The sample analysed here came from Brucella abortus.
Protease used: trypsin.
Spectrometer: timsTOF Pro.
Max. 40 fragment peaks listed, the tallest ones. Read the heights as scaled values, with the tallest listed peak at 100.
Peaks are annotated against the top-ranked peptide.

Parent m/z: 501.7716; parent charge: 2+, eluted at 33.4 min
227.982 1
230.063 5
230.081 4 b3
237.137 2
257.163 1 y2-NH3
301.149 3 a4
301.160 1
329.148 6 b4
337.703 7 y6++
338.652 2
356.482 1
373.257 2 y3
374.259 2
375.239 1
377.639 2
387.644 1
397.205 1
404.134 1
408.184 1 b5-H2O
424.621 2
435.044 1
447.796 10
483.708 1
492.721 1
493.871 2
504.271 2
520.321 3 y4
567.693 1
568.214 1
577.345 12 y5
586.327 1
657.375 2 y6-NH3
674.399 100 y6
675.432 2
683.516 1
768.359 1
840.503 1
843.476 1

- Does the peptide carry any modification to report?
  No, none.

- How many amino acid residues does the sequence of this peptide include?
  10 amino acid residues.

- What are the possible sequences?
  {"DGGVPGFVVR": 0.99}

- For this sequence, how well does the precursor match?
  Calc. m/z 501.7720, error -0.8 ppm.

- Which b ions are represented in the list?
  b3 and b4.

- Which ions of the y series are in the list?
  y3, y4, y5 and y6.